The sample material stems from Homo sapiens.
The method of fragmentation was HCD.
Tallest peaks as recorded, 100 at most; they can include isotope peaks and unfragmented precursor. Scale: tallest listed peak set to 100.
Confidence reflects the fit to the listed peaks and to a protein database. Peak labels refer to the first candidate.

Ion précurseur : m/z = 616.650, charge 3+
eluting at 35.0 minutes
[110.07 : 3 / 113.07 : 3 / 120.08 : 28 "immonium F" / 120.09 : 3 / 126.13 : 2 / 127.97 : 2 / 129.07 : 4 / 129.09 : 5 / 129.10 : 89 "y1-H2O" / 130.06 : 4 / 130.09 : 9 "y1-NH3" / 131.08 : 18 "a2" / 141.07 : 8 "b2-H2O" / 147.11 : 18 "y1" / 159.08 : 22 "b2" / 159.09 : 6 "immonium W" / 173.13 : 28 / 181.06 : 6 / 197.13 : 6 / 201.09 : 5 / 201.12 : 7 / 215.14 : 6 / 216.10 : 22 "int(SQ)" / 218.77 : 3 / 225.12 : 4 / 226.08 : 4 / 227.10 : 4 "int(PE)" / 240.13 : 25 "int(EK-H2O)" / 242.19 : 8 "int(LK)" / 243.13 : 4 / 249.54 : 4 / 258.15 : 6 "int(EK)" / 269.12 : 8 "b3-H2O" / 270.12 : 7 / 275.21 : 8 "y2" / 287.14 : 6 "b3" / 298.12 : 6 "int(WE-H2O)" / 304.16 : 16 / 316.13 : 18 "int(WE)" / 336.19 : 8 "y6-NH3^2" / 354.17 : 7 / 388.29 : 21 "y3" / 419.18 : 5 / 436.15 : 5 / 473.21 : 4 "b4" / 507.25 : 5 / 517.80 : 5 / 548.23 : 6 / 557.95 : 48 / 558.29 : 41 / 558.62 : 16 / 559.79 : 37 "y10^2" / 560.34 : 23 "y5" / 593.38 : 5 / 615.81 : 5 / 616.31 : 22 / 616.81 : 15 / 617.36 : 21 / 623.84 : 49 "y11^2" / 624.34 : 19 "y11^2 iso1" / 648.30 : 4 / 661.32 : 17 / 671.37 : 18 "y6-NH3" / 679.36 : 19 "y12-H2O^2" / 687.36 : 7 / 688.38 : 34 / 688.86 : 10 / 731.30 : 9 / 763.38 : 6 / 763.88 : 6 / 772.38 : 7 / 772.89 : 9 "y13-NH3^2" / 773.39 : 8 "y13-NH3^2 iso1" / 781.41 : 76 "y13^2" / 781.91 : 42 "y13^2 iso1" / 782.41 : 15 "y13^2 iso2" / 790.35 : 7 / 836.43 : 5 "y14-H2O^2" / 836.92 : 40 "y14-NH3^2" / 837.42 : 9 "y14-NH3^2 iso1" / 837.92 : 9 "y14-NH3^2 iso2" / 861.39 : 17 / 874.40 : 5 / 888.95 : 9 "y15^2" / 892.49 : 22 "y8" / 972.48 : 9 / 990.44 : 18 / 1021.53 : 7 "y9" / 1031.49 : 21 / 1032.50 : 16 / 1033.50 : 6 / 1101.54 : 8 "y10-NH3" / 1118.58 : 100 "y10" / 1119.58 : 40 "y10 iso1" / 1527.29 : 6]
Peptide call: ASQWEKPEGFQGDLKK [0.99]
Modifications: none; Monoisotopic mass: 1846.9214 Da; Share of listed intensity explained: 63%; Cleavages seen: 12 of 15; Order not shown by the fragments: G9-Q11, G12-D13